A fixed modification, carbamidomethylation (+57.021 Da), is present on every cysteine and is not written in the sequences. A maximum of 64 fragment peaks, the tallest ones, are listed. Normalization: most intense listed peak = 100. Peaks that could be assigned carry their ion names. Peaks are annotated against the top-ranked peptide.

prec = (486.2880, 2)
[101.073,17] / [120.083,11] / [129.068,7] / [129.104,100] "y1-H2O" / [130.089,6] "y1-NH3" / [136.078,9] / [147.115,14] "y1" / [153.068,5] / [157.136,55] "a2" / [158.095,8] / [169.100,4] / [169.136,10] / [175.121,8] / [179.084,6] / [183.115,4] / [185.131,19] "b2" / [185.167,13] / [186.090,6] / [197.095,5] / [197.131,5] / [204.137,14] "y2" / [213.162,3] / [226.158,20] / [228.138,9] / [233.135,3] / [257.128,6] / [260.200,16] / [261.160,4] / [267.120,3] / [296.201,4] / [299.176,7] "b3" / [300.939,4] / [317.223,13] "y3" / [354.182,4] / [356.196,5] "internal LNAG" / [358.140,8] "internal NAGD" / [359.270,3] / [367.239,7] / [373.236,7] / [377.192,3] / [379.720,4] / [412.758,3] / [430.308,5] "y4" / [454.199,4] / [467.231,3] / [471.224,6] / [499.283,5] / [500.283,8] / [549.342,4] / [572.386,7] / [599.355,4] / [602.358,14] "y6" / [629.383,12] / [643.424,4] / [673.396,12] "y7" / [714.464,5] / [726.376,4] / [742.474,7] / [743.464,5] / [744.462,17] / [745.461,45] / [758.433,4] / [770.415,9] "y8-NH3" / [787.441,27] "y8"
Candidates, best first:
1) ALNAGDIIGK (99%)
Mods: none | Chemical formula: C42H74N12O14 | Theoretical neutral mass: 970.5447 Da | Intensity explained: 46% | Bond coverage: 7 of 9 | Taxon: Carnobacterium divergens | Precursor neutral mass: 970.561 Da | Residues whose order the peaks leave open: A1-L2, G5-D6

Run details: Recorded for this sample: material: bacterial cells; medium: meat simulation medium; time: exponential growth phase. The digesting enzyme was trypsin. The spectra come from Q Exactive HF-X, and fragmentation was by HCD.